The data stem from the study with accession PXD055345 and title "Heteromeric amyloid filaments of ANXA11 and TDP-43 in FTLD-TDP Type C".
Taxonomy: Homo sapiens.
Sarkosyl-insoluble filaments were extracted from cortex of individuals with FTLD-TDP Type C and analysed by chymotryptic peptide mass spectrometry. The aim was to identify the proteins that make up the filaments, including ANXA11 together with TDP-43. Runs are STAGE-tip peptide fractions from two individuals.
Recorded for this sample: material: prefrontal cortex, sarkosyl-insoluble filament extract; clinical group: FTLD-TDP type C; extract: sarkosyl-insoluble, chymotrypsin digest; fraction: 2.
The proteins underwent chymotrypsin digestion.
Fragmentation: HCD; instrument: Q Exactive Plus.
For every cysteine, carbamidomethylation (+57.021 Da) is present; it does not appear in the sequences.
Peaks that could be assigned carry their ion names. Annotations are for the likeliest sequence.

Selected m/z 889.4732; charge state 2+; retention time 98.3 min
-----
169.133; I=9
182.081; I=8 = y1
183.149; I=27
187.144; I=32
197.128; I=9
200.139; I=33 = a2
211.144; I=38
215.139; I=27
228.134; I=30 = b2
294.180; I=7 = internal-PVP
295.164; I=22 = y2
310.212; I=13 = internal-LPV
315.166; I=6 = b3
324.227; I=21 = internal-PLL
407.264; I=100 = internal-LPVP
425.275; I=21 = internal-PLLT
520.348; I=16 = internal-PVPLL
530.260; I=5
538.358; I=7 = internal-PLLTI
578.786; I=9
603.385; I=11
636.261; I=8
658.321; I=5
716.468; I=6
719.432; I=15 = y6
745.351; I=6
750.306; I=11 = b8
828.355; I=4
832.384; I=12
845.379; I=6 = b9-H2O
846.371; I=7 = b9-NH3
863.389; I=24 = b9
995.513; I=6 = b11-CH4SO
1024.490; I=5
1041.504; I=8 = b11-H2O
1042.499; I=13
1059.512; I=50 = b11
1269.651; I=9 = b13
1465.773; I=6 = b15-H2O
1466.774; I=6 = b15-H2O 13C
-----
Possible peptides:
  NISSGSGM(ox)LPVPLLTIY [0.99]
Theoretical neutral mass: 1776.9332 Da
Precursor mass error: -0.7 ppm
From protein: Very-long-chain 3-oxoacyl-CoA reductase (HSD17B12, Q53GQ0)
Residues: 186-202
Neutral mass: 1776.932 Da
Order not shown by the fragments: N1-I2, S4-M8, P10-V11, P12-L13, L14-T15